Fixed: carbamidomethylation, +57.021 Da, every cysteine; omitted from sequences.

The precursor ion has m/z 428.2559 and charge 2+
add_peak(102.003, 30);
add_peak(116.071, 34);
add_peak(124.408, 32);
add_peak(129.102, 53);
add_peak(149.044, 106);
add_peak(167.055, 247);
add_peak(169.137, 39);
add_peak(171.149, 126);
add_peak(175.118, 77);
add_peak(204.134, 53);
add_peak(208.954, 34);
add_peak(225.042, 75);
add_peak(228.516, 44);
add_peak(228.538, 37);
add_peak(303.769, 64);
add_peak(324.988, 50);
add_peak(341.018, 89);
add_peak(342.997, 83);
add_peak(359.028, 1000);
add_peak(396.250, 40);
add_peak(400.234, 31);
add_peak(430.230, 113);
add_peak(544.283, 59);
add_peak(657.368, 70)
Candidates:
1) VVLGSPQR | 90%
Formula: C37H66N12O11
Calculated monoisotopic mass: 854.4974 Da
Error: -0.2 ppm
Share of listed intensity explained: 14%
Bonds covered: 4 of 7
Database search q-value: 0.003
Precursor neutral mass: 854.497 Da
Order not shown by the fragments: G4-S5, P6-Q7
Peak annotations:
add_peak(102.003, 30) (n/a);
add_peak(116.071, 34) (n/a);
add_peak(124.408, 32) (n/a);
add_peak(129.102, 53) (n/a);
add_peak(149.044, 106) (n/a);
add_peak(167.055, 247) (n/a);
add_peak(169.137, 39) (n/a);
add_peak(171.149, 126) (a2);
add_peak(175.118, 77) (y1);
add_peak(204.134, 53) (n/a);
add_peak(208.954, 34) (n/a);
add_peak(225.042, 75) (n/a);
add_peak(228.516, 44) (n/a);
add_peak(228.538, 37) (n/a);
add_peak(303.769, 64) (n/a);
add_peak(324.988, 50) (n/a);
add_peak(341.018, 89) (n/a);
add_peak(342.997, 83) (n/a);
add_peak(359.028, 1000) (n/a);
add_peak(396.250, 40) (n/a);
add_peak(400.234, 31) (y3);
add_peak(430.230, 113) (n/a);
add_peak(544.283, 59) (y5);
add_peak(657.368, 70) (y6)

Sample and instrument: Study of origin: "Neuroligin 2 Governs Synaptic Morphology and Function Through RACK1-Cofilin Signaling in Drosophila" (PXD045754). The analysed material came from Drosophila melanogaster. Recorded for this sample: extract: affinity pull-down. Protease used: trypsin. The fragmentation method was HCD, and the measurements were made on Q Exactive.